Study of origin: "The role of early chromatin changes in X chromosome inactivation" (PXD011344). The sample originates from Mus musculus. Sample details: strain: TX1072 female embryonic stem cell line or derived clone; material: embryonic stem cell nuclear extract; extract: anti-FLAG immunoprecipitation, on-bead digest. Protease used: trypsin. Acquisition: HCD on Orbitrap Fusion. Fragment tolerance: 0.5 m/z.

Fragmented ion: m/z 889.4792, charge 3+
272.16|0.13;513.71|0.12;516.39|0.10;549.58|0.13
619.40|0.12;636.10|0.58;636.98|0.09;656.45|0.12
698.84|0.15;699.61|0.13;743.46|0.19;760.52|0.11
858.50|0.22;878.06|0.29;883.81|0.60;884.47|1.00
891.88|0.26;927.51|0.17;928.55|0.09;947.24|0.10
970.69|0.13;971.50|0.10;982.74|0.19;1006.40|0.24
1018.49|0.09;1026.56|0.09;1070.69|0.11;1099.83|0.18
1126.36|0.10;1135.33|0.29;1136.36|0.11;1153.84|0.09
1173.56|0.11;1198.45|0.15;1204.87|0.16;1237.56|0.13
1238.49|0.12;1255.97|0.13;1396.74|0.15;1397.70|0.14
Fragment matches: y2 272.16; y7 760.52; y12^2 636.10; y19^2 970.69; y20^2 1006.40; y21^2 1070.69; y22^2 1135.33; b5 656.45; b8 927.51; b9 1026.56; b9^2 513.71; b10^2 549.58; b13 1396.74; b13^2 698.84; b23^2 1198.45; y7-17 743.46; y22-18^2 1126.36; parent-18^3 883.81; b8 isotope 928.55; b13 isotope 1397.70
Best candidate: LQREEAAEVAALDVANIISSTGRPR - high
PTMs: none | Molecular formula: C112H192N36O39 | Precursor mass error: +0.4 ppm | Intensity explained: 50% | Bonds covered: 10 of 24 | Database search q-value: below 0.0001 | Taxon: Mus musculus | Order taken from the database: L1-R3, A7-E8, A11-D13, V14-I18, S19-R23, P24-R25